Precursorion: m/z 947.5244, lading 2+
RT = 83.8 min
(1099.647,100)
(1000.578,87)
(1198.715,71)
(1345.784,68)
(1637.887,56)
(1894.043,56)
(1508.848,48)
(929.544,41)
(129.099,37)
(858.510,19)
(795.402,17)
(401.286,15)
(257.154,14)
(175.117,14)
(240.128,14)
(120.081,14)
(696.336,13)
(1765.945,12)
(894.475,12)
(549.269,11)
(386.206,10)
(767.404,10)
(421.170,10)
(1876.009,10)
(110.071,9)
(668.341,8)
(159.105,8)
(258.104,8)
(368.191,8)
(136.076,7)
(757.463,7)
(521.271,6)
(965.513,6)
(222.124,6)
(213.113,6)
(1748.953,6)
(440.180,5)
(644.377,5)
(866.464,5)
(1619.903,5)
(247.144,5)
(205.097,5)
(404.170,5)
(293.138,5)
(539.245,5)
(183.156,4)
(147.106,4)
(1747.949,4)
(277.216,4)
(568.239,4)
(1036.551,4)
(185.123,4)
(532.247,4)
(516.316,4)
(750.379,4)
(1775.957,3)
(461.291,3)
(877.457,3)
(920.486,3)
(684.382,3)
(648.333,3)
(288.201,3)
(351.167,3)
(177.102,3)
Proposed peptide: KQEYFVVAATLQDIIR, probability 99%
Mods: none; Mass error: -0.9 ppm; Cleavages seen: 15 of 15; Measured neutral mass: 1893.034 Da; Order not shown by the fragments: none
Peak annotations:
175.117: y1
288.201: y2
401.286: y3
516.316: y4
644.377: y5
757.463: y6
858.510: y7
929.544: y8
1000.578: y9
1099.647: y10
1198.715: y11
1345.784: y12
1508.848: y13
1637.887: y14
1765.945: y15
386.206: b3
549.269: b4
696.336: b5
795.402: b6
894.475: b7
965.513: b8
1036.551: b9
1619.903: y14-H2O
1747.949: y15-H2O
368.191: b3-H2O
532.247: b4-NH3
877.457: b7-NH3
521.271: a4
668.341: a5
767.404: a6
1894.043: parent
247.144: int(FV)
421.170: int(QEY)
440.180: int(EYF)
568.239: int(QEYF)
120.081: imm. F
136.076: imm. Y
1748.953: y15-H2O iso1

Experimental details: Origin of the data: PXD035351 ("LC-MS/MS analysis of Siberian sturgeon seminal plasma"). Sample from Acipenser baerii. Digestion of the proteins employed trypsin. Instrument used: Orbitrap Exploris 480.